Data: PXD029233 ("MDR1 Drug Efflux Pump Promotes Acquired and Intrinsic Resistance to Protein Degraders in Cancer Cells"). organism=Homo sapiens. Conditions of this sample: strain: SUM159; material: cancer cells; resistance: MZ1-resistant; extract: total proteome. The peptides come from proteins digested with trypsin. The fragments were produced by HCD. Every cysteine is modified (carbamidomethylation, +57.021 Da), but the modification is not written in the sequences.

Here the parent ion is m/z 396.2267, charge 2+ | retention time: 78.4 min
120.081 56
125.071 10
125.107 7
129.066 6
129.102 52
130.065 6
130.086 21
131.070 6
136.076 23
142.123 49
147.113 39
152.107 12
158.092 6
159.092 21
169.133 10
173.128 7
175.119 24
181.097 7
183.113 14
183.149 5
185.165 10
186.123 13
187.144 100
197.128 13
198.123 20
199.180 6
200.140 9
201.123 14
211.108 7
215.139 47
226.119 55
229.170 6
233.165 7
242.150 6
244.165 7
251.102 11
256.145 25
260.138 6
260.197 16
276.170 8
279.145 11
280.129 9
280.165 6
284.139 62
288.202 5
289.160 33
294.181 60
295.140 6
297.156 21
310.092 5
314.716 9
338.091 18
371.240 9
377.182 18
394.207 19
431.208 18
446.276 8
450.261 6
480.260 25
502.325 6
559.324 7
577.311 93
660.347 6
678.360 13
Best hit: LTDTLTK
Match confidence: tentative
Measured neutral mass: 790.439 Da
Annotated peaks:
120.081 56 unassigned
125.071 10 unassigned
125.107 7 unassigned
129.066 6 unassigned
129.102 52 y1-H2O+
130.065 6 unassigned
130.086 21 y1-NH3+
131.070 6 unassigned
136.076 23 unassigned
142.123 49 unassigned
147.113 39 y1+
152.107 12 unassigned
158.092 6 unassigned
159.092 21 unassigned
169.133 10 unassigned
173.128 7 unassigned
175.119 24 unassigned
181.097 7 unassigned
183.113 14 unassigned
183.149 5 unassigned
185.165 10 unassigned
186.123 13 unassigned
187.144 100 a2+
197.128 13 b2-H2O+
198.123 20 unassigned
199.180 6 unassigned
200.140 9 unassigned
201.123 14 unassigned
211.108 7 unassigned
215.139 47 b2+
226.119 55 unassigned
229.170 6 unassigned
233.165 7 unassigned
242.150 6 unassigned
244.165 7 unassigned
251.102 11 unassigned
256.145 25 unassigned
260.138 6 unassigned
260.197 16 unassigned
276.170 8 unassigned
279.145 11 unassigned
280.129 9 unassigned
280.165 6 unassigned
284.139 62 unassigned
288.202 5 unassigned
289.160 33 y5++
294.181 60 unassigned
295.140 6 unassigned
297.156 21 unassigned
310.092 5 unassigned
314.716 9 unassigned
338.091 18 unassigned
371.240 9 unassigned
377.182 18 unassigned
394.207 19 unassigned
431.208 18 b4+
446.276 8 unassigned
450.261 6 unassigned
480.260 25 unassigned
502.325 6 unassigned
559.324 7 unassigned
577.311 93 y5+
660.347 6 y6-H2O+
678.360 13 y6+